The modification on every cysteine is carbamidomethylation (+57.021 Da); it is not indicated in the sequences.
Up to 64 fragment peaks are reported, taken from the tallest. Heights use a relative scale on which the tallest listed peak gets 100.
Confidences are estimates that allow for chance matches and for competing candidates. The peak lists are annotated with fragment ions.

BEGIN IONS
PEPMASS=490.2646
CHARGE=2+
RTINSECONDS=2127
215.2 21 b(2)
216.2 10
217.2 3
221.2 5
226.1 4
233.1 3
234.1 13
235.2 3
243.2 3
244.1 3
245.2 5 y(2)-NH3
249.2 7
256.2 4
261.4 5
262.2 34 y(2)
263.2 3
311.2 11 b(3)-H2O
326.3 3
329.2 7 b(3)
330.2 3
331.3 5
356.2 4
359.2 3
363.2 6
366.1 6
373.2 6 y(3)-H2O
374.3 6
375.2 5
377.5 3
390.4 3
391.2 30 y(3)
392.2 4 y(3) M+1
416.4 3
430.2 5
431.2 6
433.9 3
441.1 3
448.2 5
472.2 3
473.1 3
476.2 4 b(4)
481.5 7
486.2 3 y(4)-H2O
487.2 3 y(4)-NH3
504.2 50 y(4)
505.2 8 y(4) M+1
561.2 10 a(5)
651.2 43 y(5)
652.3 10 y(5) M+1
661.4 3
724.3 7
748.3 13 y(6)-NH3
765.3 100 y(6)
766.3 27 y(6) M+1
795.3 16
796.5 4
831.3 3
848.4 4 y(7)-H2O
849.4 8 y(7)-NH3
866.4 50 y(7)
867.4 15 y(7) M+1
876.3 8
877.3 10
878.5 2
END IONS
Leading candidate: LTNFLESR
Chance of being right: 0.99
Alternative assignments: nothing close
Modified residues: none
Bonds covered: 6 of 7
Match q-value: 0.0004
From protein: HPr kinase/phosphorylase (hprK, O34483)
Protein positions: 123-130
Taxon: Bacillus subtilis
Observed mass: 978.515 Da
Order taken from the database: S7-R8

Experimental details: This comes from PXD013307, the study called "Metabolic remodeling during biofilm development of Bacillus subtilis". Species: Bacillus subtilis subsp. subtilis NCIB 3610 = ATCC 6051 = DSM 10. Sample details: strain: NCIB 3610; material: pellicle biofilm cells; time: 32 h. Protease: trypsin. Tandem mass spectra were obtained by HCD. Fragment masses are of low resolution, good to about 0.5 m/z.